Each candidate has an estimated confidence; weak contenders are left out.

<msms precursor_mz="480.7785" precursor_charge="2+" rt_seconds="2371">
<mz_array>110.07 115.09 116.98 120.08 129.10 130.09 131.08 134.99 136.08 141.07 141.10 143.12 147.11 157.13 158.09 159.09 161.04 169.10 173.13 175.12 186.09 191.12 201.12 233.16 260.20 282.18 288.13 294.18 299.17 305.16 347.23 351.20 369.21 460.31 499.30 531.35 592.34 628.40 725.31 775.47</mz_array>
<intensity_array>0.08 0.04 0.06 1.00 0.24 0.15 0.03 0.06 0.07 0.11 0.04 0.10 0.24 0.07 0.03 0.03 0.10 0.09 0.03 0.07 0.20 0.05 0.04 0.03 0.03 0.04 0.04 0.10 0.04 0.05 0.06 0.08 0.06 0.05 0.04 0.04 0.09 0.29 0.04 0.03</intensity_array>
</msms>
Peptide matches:
1) GGAFPAISLK: almost certain
Formula: C45H73N11O12 | Calculated monoisotopic mass: 959.5440 Da | Explained intensity: 66% | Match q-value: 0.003 | Observed mass: 959.542 Da
Labelled peaks:
120.08,immonium F
628.40,y6
129.10,y1-H2O
147.11,y1
186.09,b3
130.09,y1-NH3
169.10,int. PA
347.23,y3
369.21,int. PAIS
460.31,y4
531.35,y5
282.18,int. PAI
141.10,int. PA-CO
201.12,int. IS
158.09,a3
260.20,y2
775.47,y7
173.13,int. IS-CO

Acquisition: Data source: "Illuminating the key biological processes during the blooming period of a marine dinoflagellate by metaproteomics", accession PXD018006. organism=Prorocentrum donghaiense. Digestion enzyme: trypsin. Instrument: Q Exactive HF (fragmentation by HCD).